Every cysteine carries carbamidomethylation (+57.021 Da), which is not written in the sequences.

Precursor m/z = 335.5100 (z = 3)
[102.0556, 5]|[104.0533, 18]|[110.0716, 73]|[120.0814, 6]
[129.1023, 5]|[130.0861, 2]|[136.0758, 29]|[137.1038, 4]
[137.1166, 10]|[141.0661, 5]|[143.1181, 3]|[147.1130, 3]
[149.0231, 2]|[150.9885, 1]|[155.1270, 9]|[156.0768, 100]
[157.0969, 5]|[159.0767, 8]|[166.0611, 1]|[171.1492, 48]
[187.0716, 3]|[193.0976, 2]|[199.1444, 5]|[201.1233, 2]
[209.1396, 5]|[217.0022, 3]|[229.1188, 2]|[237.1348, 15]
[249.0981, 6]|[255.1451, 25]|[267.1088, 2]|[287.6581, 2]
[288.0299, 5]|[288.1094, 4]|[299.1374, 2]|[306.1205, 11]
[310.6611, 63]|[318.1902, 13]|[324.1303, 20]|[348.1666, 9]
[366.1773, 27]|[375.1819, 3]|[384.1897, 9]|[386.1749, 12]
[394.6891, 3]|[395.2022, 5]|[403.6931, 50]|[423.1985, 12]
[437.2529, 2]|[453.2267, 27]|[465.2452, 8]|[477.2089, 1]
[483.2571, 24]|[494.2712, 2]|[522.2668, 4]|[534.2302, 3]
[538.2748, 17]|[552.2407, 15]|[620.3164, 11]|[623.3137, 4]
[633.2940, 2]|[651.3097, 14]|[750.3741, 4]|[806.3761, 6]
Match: VVGEHVEVH (99%)
PTMs: none
Formula: C44H69N13O14
Monoisotopic mass: 1003.5087 Da
Matched intensity: 74%
Bond coverage: 8 of 8
Source protein: Heat shock protein beta-6 (HSPB6, O14558)
Location: 92-100
Protein's organism: Homo sapiens
Measured neutral mass: 1003.508 Da
Matched peaks:
[102.0556, 5] Imm-E|[104.0533, 18] ?|[110.0716, 73] Imm-H|[120.0814, 6] ?
[129.1023, 5] int. VG-CO|[130.0861, 2] ?|[136.0758, 29] ?|[137.1038, 4] ?
[137.1166, 10] ?|[141.0661, 5] ?|[143.1181, 3] ?|[147.1130, 3] ?
[149.0231, 2] ?|[150.9885, 1] ?|[155.1270, 9] ?|[156.0768, 100] y1
[157.0969, 5] int. VG|[159.0767, 8] int. GE-CO|[166.0611, 1] ?|[171.1492, 48] a2
[187.0716, 3] int. GE|[193.0976, 2] ?|[199.1444, 5] b2|[201.1233, 2] int. VE-CO
[209.1396, 5] ?|[217.0022, 3] ?|[229.1188, 2] int. VE|[237.1348, 15] y2-H2O
[249.0981, 6] int. EH-H2O|[255.1451, 25] y2|[267.1088, 2] int. EH|[287.6581, 2] ?
[288.0299, 5] ?|[288.1094, 4] ?|[299.1374, 2] ?|[306.1205, 11] int. GEH-H2O
[310.6611, 63] y5^2|[318.1902, 13] ?|[324.1303, 20] int. GEH|[348.1666, 9] ?
[366.1773, 27] y3-H2O|[375.1819, 3] y6^2|[384.1897, 9] y3|[386.1749, 12] ?
[394.6891, 3] y7-H2O^2|[395.2022, 5] ?|[403.6931, 50] y7^2|[423.1985, 12] int. VGEH
[437.2529, 2] ?|[453.2267, 27] y8^2|[465.2452, 8] y4-H2O|[477.2089, 1] ?
[483.2571, 24] y4|[494.2712, 2] a5|[522.2668, 4] b5|[534.2302, 3] ?
[538.2748, 17] ?|[552.2407, 15] ?|[620.3164, 11] y5|[623.3137, 4] ?
[633.2940, 2] ?|[651.3097, 14] ?|[750.3741, 4] b7|[806.3761, 6] y7

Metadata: Species of origin: Homo sapiens. Sample details: material: prostate tissue, FFPE radical prostatectomy; method: Super-SILAC spike-in standard, Q Exactive; extract: whole cell protein extract, FASP digest, SAX fractionation. Tandem mass spectra were obtained by HCD.